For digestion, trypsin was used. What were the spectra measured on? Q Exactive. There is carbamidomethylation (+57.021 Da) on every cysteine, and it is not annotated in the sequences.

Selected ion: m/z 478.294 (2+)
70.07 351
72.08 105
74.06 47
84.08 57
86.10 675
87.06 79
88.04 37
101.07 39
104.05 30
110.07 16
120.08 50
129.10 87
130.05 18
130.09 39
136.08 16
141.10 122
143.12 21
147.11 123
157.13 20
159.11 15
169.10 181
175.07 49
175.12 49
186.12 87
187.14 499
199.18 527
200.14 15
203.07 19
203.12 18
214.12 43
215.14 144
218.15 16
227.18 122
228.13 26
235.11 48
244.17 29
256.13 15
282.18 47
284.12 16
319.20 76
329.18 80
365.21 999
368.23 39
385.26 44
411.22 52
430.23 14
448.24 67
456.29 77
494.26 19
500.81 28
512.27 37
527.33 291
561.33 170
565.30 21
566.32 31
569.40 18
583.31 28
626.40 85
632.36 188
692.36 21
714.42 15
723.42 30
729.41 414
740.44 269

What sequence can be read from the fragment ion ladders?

Precursor neutral mass is 954.573 Da (m/z 478.294, charge state 2+).

Reading from the C-terminal end, the y series starts at water plus a proton (19.018):
y1 147.11: +128.09 = K
y2 218.15: +71.04 = A
y3 319.20: +101.05 = T
y4 448.24: +129.04 = E
y5 561.33: +113.09 = L/I
y6 632.36: +71.03 = A
y7 729.41: +97.05 = P
From the last y ion to the intact peptide (MH+): 226.17 = tentatively L/I + L/I

What the steps support is (226.17 Da)PALETAK; they leave the rest open. L stands for leucine or isoleucine, which have the same mass.

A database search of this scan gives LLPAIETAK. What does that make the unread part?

LL weighs 226.168, for the gap of 226.17.
Peptide mass: 954.575 Da (calculated).

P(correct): 99%
Identified fragments:
147.11,y1+ +K
218.15,y2+ +A
319.20,y3+ +T
448.24,y4+ +E
561.33,y5+ +I
632.36,y6+ +A
729.41,y7+ +P
365.21,y7++
227.18,b2+ +LL
129.10,y1-H2O+
130.09,y1-NH3+
200.14,y2-H2O+
430.23,y4-H2O+
199.18,a2+
141.10,internal PA-CO
169.10,internal PA
282.18,internal LPA
411.22,internal PAIE
512.27,internal PAIET
583.31,internal PAIETA
70.07,P immonium
74.06,T immonium
84.08,K-NH3 immonium
86.10,L/I immonium
Looks chimeric with: TLNVAAPLR [z=2] - y1+ 175.12, b2+ 215.14, b3+ 329.18, y3+ 385.26, y4+ 456.29, y5+ 527.33, y6+ 626.40, y7+ 740.44